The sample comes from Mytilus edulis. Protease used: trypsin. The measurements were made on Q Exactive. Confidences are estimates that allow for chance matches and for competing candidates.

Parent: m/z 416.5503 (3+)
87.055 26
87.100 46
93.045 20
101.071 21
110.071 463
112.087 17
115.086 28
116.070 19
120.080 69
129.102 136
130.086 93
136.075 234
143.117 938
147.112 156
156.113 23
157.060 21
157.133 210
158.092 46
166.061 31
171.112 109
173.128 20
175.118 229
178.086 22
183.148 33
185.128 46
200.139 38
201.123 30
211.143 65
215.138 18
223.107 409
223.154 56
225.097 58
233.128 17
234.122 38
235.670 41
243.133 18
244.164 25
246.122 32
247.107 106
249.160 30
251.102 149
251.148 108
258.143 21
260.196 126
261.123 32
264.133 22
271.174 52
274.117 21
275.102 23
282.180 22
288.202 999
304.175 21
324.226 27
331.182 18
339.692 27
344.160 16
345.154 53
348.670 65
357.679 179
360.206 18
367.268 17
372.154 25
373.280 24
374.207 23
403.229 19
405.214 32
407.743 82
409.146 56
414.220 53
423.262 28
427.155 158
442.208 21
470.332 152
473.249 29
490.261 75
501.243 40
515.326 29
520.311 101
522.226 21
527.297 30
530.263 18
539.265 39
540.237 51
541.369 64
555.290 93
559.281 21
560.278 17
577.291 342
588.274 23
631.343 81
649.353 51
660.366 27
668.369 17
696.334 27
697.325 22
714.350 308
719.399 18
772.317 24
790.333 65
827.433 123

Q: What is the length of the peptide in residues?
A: It contains 11 residues.

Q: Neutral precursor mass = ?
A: (m/z − 1.00728) × 3 = 1246.629 Da.

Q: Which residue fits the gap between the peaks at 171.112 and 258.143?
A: Gap 87.031: serine (S), residue mass 87.032.

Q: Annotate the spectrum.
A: y1 +R (175.118); y2 +I (288.202); y3 +D (403.229); y4 +S (490.261); y5 +S (577.291); y6 +H (714.350); y6²⁺ (357.679); y7 +L (827.433); y7²⁺ (414.220); y9²⁺ +SY (539.265); b2 +GL (171.112); b3 +S (258.143); y1-NH3 (158.092); y2-NH3 (271.174); y5-H2O (559.281); y6-H2O (696.334); y6-NH3 (697.325); y6-H2O²⁺ (348.670); y7-H2O²⁺ (405.214); y9-H2O²⁺ (530.263); a2 (143.117); int(LS-CO) (173.128); int(LS) (201.123); int(SY-CO) (223.107); int(LH-CO) (223.154); int(HS) (225.097); int(SY) (251.102); int(LH) (251.148); int(HSSD) (427.155); int(SYLH) (501.243); imm. H (110.071); imm. R-NH3 (112.087); imm. Y (136.075)

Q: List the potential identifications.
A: GLSYLHSSDIR (near certain, 99%)

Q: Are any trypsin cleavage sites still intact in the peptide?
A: No.